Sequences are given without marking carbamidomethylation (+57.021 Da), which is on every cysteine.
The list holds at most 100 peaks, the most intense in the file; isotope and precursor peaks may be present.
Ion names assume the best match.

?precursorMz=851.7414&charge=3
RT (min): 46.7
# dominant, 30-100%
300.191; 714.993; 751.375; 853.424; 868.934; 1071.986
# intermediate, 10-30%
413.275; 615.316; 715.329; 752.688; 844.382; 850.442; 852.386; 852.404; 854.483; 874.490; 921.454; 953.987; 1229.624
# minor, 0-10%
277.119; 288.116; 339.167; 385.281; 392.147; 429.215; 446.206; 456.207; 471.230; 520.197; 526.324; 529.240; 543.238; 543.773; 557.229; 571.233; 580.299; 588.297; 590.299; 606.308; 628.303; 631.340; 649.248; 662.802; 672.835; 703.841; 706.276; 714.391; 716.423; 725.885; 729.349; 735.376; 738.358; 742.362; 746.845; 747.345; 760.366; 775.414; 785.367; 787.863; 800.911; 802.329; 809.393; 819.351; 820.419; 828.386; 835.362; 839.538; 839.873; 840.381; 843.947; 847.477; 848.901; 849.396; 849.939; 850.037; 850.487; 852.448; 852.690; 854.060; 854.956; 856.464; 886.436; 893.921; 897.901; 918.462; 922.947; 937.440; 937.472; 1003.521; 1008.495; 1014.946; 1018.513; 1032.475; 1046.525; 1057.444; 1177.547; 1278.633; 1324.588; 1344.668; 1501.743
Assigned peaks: y6+ at 716.423, y8+ +SA at 874.490, y9+ +E at 1003.521, y11+ +PE at 1229.624, y11++ at 615.316, y12+ +D at 1344.668, y12++ at 672.835, b6+ at 738.358, b7+ +A at 809.393, b8+ +Q at 937.472, b9+ +A at 1008.495, b12+ +SND at 1324.588, b12++ at 662.802, y8-H2O+ at 856.464, y11-H2O++ at 606.308
Sequences that fit:
- VVCHELAQASNDPEESAIDELVK | 90%
Modified residues: only the fixed ones | Formula: C107H173N29O41S | Mass error: -1.6 ppm | Intensity explained: 12% | Bond coverage: 9 of 22 | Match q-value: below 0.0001 | Measured neutral mass: 2552.202 Da

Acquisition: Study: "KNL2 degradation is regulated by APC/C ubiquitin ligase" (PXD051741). Sample origin: Arabidopsis thaliana. Conditions of this sample: extract: IgG bead affinity purification, in-gel tryptic digest. The proteins underwent trypsin digestion. The instrument used was maXis.